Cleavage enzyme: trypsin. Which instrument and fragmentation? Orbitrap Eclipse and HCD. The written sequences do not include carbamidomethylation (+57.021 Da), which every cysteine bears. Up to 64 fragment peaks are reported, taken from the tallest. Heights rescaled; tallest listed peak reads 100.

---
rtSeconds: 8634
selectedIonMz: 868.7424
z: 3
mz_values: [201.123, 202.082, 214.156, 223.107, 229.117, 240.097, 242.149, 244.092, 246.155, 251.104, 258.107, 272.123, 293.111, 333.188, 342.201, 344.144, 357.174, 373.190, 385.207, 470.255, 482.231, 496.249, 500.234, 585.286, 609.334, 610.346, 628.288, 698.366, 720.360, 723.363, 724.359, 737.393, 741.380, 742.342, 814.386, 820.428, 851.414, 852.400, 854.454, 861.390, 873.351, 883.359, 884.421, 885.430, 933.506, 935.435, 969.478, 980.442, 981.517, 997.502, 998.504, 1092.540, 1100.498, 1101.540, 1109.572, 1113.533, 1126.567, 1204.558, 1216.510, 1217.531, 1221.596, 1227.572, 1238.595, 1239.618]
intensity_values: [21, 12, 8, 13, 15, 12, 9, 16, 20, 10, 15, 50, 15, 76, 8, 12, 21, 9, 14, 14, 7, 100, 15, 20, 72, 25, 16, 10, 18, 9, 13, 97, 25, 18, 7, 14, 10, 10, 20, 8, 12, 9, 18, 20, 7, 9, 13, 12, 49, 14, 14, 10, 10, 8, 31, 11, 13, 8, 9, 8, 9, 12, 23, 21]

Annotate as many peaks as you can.
internal DL-CO at 201.123, internal QL-CO at 214.156, internal SY-CO at 223.107, internal DL at 229.117, internal EQ-H2O at 240.097, internal QL at 242.149, internal DQ at 244.092, y2 at 246.155, internal SY at 251.104, internal EQ at 258.107, b3 at 272.123, internal YE at 293.111, y3 at 333.188, internal LLD at 342.201, internal DLD at 344.144, internal LDQ at 357.174, internal QLM at 373.190, b4 at 385.207, y4 at 496.249, b5 at 500.234, y5 at 609.334, b6 at 628.288, y6-NH3 at 720.360, b7-H2O at 723.363, y6 at 737.393, b7 at 741.380, y7-NH3 at 851.414, b8 at 854.454, b9 at 969.478, y8 at 981.517, y9-NH3 at 1092.540, y9 at 1109.572, y10-NH3 at 1221.596

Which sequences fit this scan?
- GVDLDQLLDM[+15.9949]SYEQLMQLYSAR, 99%

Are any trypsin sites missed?
None.

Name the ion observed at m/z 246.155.
The identity of the m/z 246.155 peak is y2: the last 2 residues (AR), charge 1+.